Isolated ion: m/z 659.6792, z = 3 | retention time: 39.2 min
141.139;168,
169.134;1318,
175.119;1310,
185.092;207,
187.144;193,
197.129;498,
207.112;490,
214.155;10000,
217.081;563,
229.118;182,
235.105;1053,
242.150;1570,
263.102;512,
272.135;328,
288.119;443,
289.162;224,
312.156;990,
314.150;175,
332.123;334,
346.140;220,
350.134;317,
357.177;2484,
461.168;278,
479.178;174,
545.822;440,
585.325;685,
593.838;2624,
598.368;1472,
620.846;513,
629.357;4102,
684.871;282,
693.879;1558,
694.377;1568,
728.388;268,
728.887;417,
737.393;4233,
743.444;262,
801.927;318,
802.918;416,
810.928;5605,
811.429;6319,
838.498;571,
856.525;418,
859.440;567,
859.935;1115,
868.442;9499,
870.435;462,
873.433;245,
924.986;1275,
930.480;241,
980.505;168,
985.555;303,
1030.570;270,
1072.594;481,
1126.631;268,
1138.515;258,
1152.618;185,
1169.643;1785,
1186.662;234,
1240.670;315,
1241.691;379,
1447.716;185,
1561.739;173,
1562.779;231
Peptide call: (+57.02)-ALDFSEAPSFTRPLVNR (fairly high)
Molecular formula: C88H137N25O27; Calculated mass: 1976.0116 Da; Matched intensity: 86%; Cleavages seen: 10 of 16; Order taken from the database: P8-R12, P13-V15
Interpreted peaks:
141.139;168 "unassigned",
169.134;1318 "unassigned",
175.119;1310 "y1",
185.092;207 "int PS",
187.144;193 "unassigned",
197.129;498 "unassigned",
207.112;490 "unassigned",
214.155;10000 "a2",
217.081;563 "int SE",
229.118;182 "int LD",
235.105;1053 "unassigned",
242.150;1570 "b2",
263.102;512 "int DF",
272.135;328 "y2-NH3",
288.119;443 "int SEA",
289.162;224 "y2",
312.156;990 "unassigned",
314.150;175 "unassigned",
332.123;334 "int DFS-H2O",
346.140;220 "unassigned",
350.134;317 "int DFS",
357.177;2484 "b3",
461.168;278 "unassigned",
479.178;174 "int DFSE",
545.822;440 "unassigned",
585.325;685 "y10-NH3++",
593.838;2624 "y10++",
598.368;1472 "y5",
620.846;513 "y11-NH3++",
629.357;4102 "y11++",
684.871;282 "y12-H2O++",
693.879;1558 "y12++",
694.377;1568 "y12++ isotope",
728.388;268 "y13-H2O++",
728.887;417 "y13-NH3++",
737.393;4233 "y13++",
743.444;262 "unassigned",
801.927;318 "y14-H2O++",
802.918;416 "unassigned",
810.928;5605 "y14++",
811.429;6319 "y14++ isotope",
838.498;571 "unassigned",
856.525;418 "unassigned",
859.440;567 "y15-H2O++",
859.935;1115 "y15-NH3++",
868.442;9499 "y15++",
870.435;462 "unassigned",
873.433;245 "unassigned",
924.986;1275 "y16++",
930.480;241 "unassigned",
980.505;168 "unassigned",
985.555;303 "y8-NH3",
1030.570;270 "unassigned",
1072.594;481 "y9-NH3",
1126.631;268 "unassigned",
1138.515;258 "unassigned",
1152.618;185 "unassigned",
1169.643;1785 "y10-NH3",
1186.662;234 "y10",
1240.670;315 "y11-NH3",
1241.691;379 "unassigned",
1447.716;185 "unassigned",
1561.739;173 "unassigned",
1562.779;231 "unassigned"

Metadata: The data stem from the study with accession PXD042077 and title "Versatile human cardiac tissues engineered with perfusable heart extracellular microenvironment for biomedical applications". The origin of the sample is Sus scrofa domesticus. Decellularized porcine heart extracellular matrix (HEM) hydrogel, used as a scaffold for engineered human cardiac tissues, was profiled by bottom-up proteomics. The design tests reproducibility across production batches from one donor (A#1–A#3) and across different donor hearts (A, B, C). Experimental condition: material: decellularized heart extracellular matrix hydrogel. The digest was prepared with trypsin. Fragment spectra were generated by HCD and measured on Q Exactive HF.